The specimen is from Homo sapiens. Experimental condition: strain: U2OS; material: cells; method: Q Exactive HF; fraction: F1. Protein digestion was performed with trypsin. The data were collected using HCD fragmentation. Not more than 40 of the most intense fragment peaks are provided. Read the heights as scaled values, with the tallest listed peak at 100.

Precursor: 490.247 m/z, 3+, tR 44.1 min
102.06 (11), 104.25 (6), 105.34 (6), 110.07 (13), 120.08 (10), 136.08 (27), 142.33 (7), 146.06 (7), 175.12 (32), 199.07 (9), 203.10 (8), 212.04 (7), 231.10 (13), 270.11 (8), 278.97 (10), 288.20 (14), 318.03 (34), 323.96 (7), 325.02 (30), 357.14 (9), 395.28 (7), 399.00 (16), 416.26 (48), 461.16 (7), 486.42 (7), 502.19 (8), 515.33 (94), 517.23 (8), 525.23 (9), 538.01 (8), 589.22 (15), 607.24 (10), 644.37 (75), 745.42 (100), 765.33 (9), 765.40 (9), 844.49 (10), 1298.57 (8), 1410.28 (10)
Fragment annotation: y1 at 175.12, y2 at 288.20, y3 at 416.26, y4 at 515.33, y5 at 644.37, y6 at 745.42, y7 at 844.49, b2-H2O at 199.07, b3-H2O at 270.11, b4-H2O at 357.14, b6-H2O at 607.24, a1 at 102.06, int TE-CO at 203.10, int TE at 231.10, immonium Y at 136.08
Candidate sequences:
1) ESASYSVTEVQLR [0.99]
PTMs: none | Chemical formula: C62H101N17O24 | Intensity explained: 64% | Cleavages seen: 7 of 12 | Protein match: Fanconi anemia group J protein (BRIP1, Q9BX63) | Measured neutral mass: 1467.719 Da | Stretches of unproven order: E1-S6